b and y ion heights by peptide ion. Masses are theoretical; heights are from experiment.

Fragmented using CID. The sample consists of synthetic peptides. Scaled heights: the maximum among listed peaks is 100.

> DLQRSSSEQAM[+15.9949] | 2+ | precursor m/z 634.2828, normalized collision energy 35
229.118 4 b2
237.090 35 y2
357.177 3 b3
365.149 25 y3
456.198 1 y8^2+
494.192 12 y4
513.278 30 b4
516.241 8 b9^2+
520.227 24 y9^2+
551.760 40 b10^2+
576.769 5 y10^2+
581.224 27 y5
600.310 20 b5
668.256 10 y6
687.342 35 b6
755.288 20 y7
774.374 29 b7
903.417 79 b8
911.389 17 y8
1031.475 89 b9
1039.447 4 y9
1102.512 100 b10

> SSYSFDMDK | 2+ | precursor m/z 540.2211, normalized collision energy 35
175.071 4 b2
254.607 1 y4^2+
262.140 3 y2
328.141 1 y5^2+
338.135 6 b3
371.657 1 y6^2+
393.180 5 y3
425.167 6 b4
453.189 23 y7^2+
496.705 3 y8^2+
508.207 14 y4
572.235 1 b5
655.276 24 y5
687.262 3 b6
742.308 100 y6
818.303 1 b7
905.371 38 y7
933.329 3 b8
992.403 2 y8

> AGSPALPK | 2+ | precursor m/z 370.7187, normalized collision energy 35
129.066 19 b2
147.113 4 y1
214.647 1 y4^2+
216.098 47 b3
244.166 58 y2
263.173 29 y5^2+
306.689 85 y6^2+
313.151 1 b4
335.200 4 y7^2+
357.250 7 y3
384.188 2 b5
428.287 6 y4
497.272 42 b6
525.340 100 y5
594.325 4 b7
612.372 60 y6
669.393 15 y7

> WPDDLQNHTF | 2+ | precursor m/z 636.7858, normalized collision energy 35
267.134 10 y2
284.139 5 b2
380.193 1 y6^2+
399.166 3 b3
404.193 7 y3
495.220 6 y8^2+
503.723 13 b8^2+
514.193 10 b4
518.236 19 y4
543.746 36 y9^2+
554.246 100 b9^2+
646.294 13 y5
755.336 5 b6
759.378 14 y6
869.379 4 b7
874.405 19 y7
989.432 23 y8
1006.438 13 b8
1086.485 22 y9
1107.485 1 b9

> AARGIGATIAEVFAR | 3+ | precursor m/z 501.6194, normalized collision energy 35
143.081 1 b2
175.119 5 y1
197.116 1 y3^2+
246.156 22 y2
263.658 1 b6^2+
299.177 2 b7^2+
299.183 2 b3
311.171 4 y5^2+
346.690 25 y6^2+
349.701 6 b8^2+
393.224 84 y3
403.232 20 y7^2+
406.243 49 b9^2+
441.761 60 b10^2+
453.756 8 y8^2+
469.288 2 b5
489.274 1 y9^2+
492.293 43 y4
506.283 9 b11^2+
517.785 1 y10^2+
526.310 2 b6
555.817 64 b12^2+
574.327 1 y11^2+
597.347 8 b7
621.336 100 y5
629.351 24 b13^2+
664.870 25 b14^2+
692.373 99 y6
698.394 25 b8
716.407 1 y14^2+
805.457 6 y7
811.478 18 b9
882.516 5 b10
906.504 1 y8
1011.558 3 b11
1110.627 1 b12

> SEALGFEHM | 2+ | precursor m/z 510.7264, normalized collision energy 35
150.058 1 y1
217.082 38 b2
287.117 4 y2
288.119 47 b3
367.171 1 y6^2+
401.203 39 b4
402.689 9 y7^2+
416.160 10 y3
436.201 4 b8^2+
458.225 7 b5
467.210 1 y8^2+
563.228 17 y4
605.293 5 b6
620.250 100 y5
733.334 30 y6
734.336 12 b7
804.371 64 y7
871.394 4 b8
933.413 1 y8

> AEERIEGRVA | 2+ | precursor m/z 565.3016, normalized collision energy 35
189.123 1 y2
201.087 3 b2
266.148 1 y5^2+
300.161 1 b5^2+
330.130 1 b3
345.224 1 y3
364.682 1 b6^2+
393.193 1 b7^2+
400.741 19 y7^2+
402.246 25 y4
465.262 100 y8^2+
471.244 36 b8^2+
486.231 17 b4
520.778 50 b9^2+
529.783 16 y9^2+
531.289 8 y5
644.373 8 y6
728.357 18 b6
785.379 1 b7
800.474 3 y7
929.516 1 y8
941.480 1 b8

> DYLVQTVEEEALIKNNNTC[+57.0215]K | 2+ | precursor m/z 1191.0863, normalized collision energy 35
392.182 12 b3
408.191 1 y3
491.250 6 b4
522.234 9 y4
588.314 2 y10^2+
619.309 7 b5
636.277 10 y5
717.356 6 y12^2+
720.356 7 b6
750.320 46 y6
781.878 3 y13^2+
816.430 7 b14^2+
819.425 14 b7
831.412 7 y14^2+
873.451 7 b15^2+
878.415 100 y7
881.936 14 y15^2+
930.473 14 b16^2+
945.965 12 y16^2+
948.467 8 b8
987.494 6 b17^2+
991.499 47 y8
995.499 19 y17^2+
1038.018 1 b18^2+
1052.041 17 y18^2+
1077.510 27 b9
1104.583 52 y9
1118.034 28 b19^2+
1133.573 80 y19^2+
1175.620 37 y10
1206.552 10 b10
1277.590 29 b11
1304.663 28 y11
1390.674 22 b12
1433.705 22 y12
1503.758 15 b13
1562.748 43 y13
1631.853 3 b14
1661.816 19 y14
1745.896 7 b15
1762.864 23 y15
1859.938 3 b16
1890.923 11 y16
1973.981 3 b17
1989.991 2 y17

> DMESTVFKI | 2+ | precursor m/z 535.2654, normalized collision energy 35
247.075 30 b2
260.197 29 y2
304.194 1 y5^2+
376.117 23 b3
407.265 32 y3
412.232 3 y7^2+
463.149 7 b4
469.718 100 b8^2+
477.752 4 y8^2+
506.334 13 y4
564.197 7 b5
607.381 12 y5
663.265 26 b6
694.413 46 y6
810.334 59 b7
823.456 78 y7
938.429 59 b8
954.496 1 y8

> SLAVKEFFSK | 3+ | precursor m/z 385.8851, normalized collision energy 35
147.113 1 y1
191.110 1 y3^2+
201.123 10 b2
234.145 1 y2
250.166 1 b5^2+
264.644 1 y4^2+
272.160 1 b3
329.166 1 y5^2+
371.229 1 b4
381.213 1 y3
388.221 1 b7^2+
393.213 1 y6^2+
442.747 6 y7^2+
461.755 1 b8^2+
478.266 100 y8^2+
505.271 1 b9^2+
528.282 1 y4
534.808 2 y9^2+
628.366 1 b6
657.324 1 y5
775.435 1 b7
785.419 1 y6

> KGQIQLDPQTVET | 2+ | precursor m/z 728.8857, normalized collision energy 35
249.108 8 y2
314.182 1 b3
348.177 3 y3
392.222 1 b7^2+
427.266 9 b4
449.224 3 y4
504.777 1 b9^2+
555.301 29 b10^2+
555.325 29 b5
577.283 1 y5
604.835 45 b11^2+
668.409 25 b6
669.357 100 b12^2+
674.336 29 y6
783.436 56 b7
789.362 10 y7
880.489 2 b8
902.447 3 y8
1008.547 15 b9
1030.505 3 y9
1109.595 19 b10
1143.589 1 y10
1208.663 76 b11
1271.648 1 y11
1328.669 1 y12
1337.706 1 b12

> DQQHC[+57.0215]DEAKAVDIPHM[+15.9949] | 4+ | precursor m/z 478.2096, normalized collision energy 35
152.060 1 y2^2+
166.053 9 y1
200.586 17 y3^2+
244.093 20 b2
255.109 1 b4^2+
257.128 2 y4^2+
303.112 5 y2
314.642 2 y5^2+
335.124 3 b5^2+
364.176 4 y6^2+
371.486 2 b9^3+
372.151 3 b3
376.190 4 y10^3+
392.638 7 b6^2+
399.694 7 y7^2+
400.165 88 y3
414.533 8 y11^3+
428.188 17 b11^3+
457.159 27 b7^2+
463.742 44 y8^2+
467.876 23 y12^3+
492.677 6 b8^2+
499.260 16 y9^2+
509.210 9 b4
513.249 41 y4
513.562 41 y13^3+
556.249 100 y14^3+
556.725 100 b9^2+
563.782 18 y10^2+
582.262 36 b15^3+
598.935 13 y15^3+
621.295 8 y11^2+
628.276 18 y5
641.778 22 b11^2+
669.241 2 b5
699.291 87 b12^2+
701.310 9 y12^2+
727.344 5 y6
755.833 8 b13^2+
769.840 1 y13^2+
784.268 1 b6
798.381 3 y7
804.360 1 b14^2+
872.889 1 b15^2+
913.310 1 b7
926.476 1 y8
984.348 2 b8

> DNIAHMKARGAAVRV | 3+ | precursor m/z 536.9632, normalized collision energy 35
187.132 2 y3^2+
230.077 21 b2
258.169 1 y5^2+
274.187 1 y2
276.132 1 b5^2+
286.679 1 y6^2+
343.161 10 b3
364.730 2 y7^2+
373.256 2 y3
400.248 8 y8^2+
405.700 1 b7^2+
414.198 6 b4
441.219 2 b8^2+
444.293 3 y4
464.296 20 y9^2+
515.330 9 y5
519.269 20 b9^2+
529.816 15 y10^2+
547.780 4 b10^2+
551.257 4 b5
572.352 5 y6
598.346 100 y11^2+
633.864 81 y12^2+
668.351 2 b13^2+
682.298 6 b6
690.406 29 y13^2+
728.453 1 y7
746.402 5 b14^2+
747.428 7 y14^2+
799.490 1 y8
810.393 1 b7
881.430 1 b8
927.585 1 y9
1094.552 1 b10
1266.721 1 y12

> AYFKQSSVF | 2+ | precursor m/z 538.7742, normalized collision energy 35
166.086 29 y1
235.108 32 b2
255.639 1 b4^2+
265.155 21 y2
319.668 1 b5^2+
348.190 1 y6^2+
352.187 5 y3
363.184 1 b6^2+
382.176 13 b3
406.701 5 b7^2+
421.724 17 y7^2+
439.219 10 y4
456.235 26 b8^2+
503.256 8 y8^2+
510.271 6 b4
567.277 7 y5
638.330 8 b5
695.372 31 y6
725.362 18 b6
812.394 40 b7
842.441 96 y7
911.462 100 b8
1005.504 1 y8